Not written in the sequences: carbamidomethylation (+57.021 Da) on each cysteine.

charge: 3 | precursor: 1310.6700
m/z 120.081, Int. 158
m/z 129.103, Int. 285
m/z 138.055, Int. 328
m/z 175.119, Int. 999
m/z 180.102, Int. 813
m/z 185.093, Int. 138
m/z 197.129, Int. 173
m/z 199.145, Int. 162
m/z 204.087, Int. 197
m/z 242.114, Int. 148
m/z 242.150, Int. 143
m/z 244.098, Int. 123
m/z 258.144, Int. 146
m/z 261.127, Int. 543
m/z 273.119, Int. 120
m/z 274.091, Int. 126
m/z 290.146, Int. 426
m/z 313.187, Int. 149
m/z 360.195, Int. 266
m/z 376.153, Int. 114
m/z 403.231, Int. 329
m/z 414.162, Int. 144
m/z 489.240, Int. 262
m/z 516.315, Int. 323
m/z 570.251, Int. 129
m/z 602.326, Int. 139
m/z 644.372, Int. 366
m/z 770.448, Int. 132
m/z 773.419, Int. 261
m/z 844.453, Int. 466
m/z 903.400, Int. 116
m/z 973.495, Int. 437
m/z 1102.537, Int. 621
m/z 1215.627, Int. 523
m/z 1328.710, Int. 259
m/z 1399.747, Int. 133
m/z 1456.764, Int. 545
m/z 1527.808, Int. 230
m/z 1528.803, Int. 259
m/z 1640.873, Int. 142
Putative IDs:
#1 LM(ox)VELSKSQDDEIGDGTTGVVVLAGALLEEAEQLLDR	0.99
Bonds covered: 19 of 36
Source protein: T-complex protein 1 subunit epsilon (CCT5, P48643)
Location: 90-126
Protein's organism: Homo sapiens
Order not shown by the fragments: L1-M2, S6-V22
Marked peaks: 175.12: y1 | 1102.54: y9 | 1456.76: y13 | 261.13: b2 | 1215.63: y10 | 844.45: y7 | 973.50: y8 | 290.15: y2 | 644.37: y5 | 403.23: y3 | 516.32: y4 | 360.20: b3 | 489.24: b4 | 773.42: y6 | 1328.71: y11 | 1528.80: y14 M+1 | 1527.81: y14 | 197.13: b2-CH4SO | 199.15: internal VV | 313.19: internal LAGA | 258.14: internal TGV | 242.15: internal QL | 1640.87: y15 | 602.33: b5 | 1399.75: y12 | 273.12: y2-NH3 | 376.15: internal M(ox)VE

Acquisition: Taxon: Homo sapiens. Sample conditions: strain: HUVEC (primary human umbilical vein endothelial cells); material: endothelial cells; extract: cytoplasmic protein fraction; treatment: untreated control; method: Q Exactive, data-dependent acquisition, label-free. Digestion was done with trypsin. Precursor fragmentation: HCD.